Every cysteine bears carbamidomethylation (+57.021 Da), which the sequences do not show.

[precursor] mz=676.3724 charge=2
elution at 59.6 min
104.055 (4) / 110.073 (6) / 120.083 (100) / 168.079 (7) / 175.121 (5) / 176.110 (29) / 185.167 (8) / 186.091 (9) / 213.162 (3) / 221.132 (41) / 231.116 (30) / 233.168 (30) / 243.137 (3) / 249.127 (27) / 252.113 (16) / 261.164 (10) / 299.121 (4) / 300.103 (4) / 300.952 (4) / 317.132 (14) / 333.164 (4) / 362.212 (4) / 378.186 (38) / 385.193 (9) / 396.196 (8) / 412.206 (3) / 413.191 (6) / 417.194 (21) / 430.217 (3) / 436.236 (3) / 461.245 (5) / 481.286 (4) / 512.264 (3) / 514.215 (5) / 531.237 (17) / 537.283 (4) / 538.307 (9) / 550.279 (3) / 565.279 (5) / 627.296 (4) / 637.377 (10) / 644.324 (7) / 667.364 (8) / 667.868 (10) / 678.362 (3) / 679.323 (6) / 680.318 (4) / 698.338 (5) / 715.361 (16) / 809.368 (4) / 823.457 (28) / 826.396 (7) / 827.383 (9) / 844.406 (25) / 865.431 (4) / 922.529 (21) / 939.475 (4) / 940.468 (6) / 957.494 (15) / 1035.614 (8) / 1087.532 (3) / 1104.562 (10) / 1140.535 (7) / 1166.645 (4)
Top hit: QGMIVWVYSLR
ID confidence: 99%
Alternatives: none in contention
Modified residues: none
Molecular formula: C63H98N16O15S
Cleavages seen: 7 of 10
Neutral mass: 1350.730 Da
Stretches of unproven order: Q1-G2, Y8-L10
Fragment ions:
Imm-M 104.055
b2-H2O+ 168.079
y1+ 175.121
b2+ 186.091
b3-H2O+ 299.121
b3-NH3+ 300.103
b3+ 317.132
b4-H2O+ 412.206
b4-NH3+ 413.191
b4+ 430.217
b5-NH3+ 512.264
y4+ 538.307
y5+ 637.377
precursor-H2O++ 667.364
precursor-H2O++ isotope 667.868
b6-NH3+ 698.338
b6+ 715.361
y6+ 823.457
y7+ 922.529
y8+ 1035.614
y9+ 1166.645
Apparently also in the isolation window: FTFIEAINHNF, 2+, precursor 676.85. Ions: b2+ 249.127, b3+ 396.196, y3+ 417.194, y4+ 531.237, y5+ 644.324, y7+ 844.406, y8+ 957.494, y9+ 1104.562

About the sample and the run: Experimental condition: material: bacterial cells; medium: meat simulation medium; time: exponential growth phase. The digestion used trypsin. Run on Q Exactive HF-X, fragmented with HCD.